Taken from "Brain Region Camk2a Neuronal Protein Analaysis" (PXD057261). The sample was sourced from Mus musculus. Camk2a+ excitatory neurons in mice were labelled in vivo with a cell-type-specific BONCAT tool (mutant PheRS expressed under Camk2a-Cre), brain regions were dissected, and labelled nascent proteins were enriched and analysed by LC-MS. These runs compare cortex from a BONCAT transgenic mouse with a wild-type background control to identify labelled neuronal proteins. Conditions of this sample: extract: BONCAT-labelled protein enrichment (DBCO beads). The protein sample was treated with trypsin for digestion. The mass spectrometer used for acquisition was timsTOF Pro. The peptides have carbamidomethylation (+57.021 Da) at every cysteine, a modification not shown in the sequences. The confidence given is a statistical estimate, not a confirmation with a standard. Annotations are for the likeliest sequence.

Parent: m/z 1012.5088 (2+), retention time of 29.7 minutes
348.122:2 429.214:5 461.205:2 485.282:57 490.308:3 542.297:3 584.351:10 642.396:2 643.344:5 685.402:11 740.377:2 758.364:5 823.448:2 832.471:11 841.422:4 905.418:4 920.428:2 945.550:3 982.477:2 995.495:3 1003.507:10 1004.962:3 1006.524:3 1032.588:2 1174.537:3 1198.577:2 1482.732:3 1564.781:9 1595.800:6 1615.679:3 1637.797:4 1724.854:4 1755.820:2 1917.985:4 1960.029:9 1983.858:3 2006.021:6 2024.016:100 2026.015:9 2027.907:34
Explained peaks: 429.214 -> b(3)+, 485.282 -> y(4)+, 542.297 -> b(4)+, 584.351 -> y(5)+, 643.344 -> b(5)+, 685.402 -> y(6)+, 758.364 -> b(6)+, 832.471 -> y(7)+, 905.418 -> b(7)+, 945.550 -> y(8)+, 1003.507 -> p-H2O++, 1032.588 -> y(9)+, 1174.537 -> b(10)-H2O+, 1482.732 -> y(13)+, 1595.800 -> y(14)+, 1724.854 -> y(15)+, 2024.016 -> p+
Top hit: LWELTDM(ox)SSIFTVPNVR (prob. 99%)
Monoisotopic mass: 2023.0085 Da; Precursor error: -2.7 ppm; Share of listed intensity explained: 67%; Backbone bonds with an ion: 12 of 16; From protein: Cyclin-dependent kinase 14 (Cdk14, O35495); Species: Mus musculus; Neutral mass: 2023.003 Da